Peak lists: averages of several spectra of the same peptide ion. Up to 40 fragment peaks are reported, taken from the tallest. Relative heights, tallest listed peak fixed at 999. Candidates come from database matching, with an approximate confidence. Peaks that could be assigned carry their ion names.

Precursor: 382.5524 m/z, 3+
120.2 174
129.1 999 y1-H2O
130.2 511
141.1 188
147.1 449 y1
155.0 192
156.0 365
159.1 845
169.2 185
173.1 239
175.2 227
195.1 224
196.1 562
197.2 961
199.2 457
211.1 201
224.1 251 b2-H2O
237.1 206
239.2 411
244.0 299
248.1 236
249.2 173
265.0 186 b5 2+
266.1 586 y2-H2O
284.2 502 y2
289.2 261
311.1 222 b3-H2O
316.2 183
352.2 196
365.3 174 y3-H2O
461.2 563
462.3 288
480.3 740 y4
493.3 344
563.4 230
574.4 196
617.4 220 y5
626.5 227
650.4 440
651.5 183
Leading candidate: QLSVTHPVHK - 90%
Modified residues: none
Calculated monoisotopic mass: 1144.6353 Da
Share of listed intensity explained: 31%
Bond coverage: 4 of 9

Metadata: The biological source of the sample is Zea mays. Which fragmentation method? HCD. Fragments were measured at unit resolution, so match them within 0.5 m/z.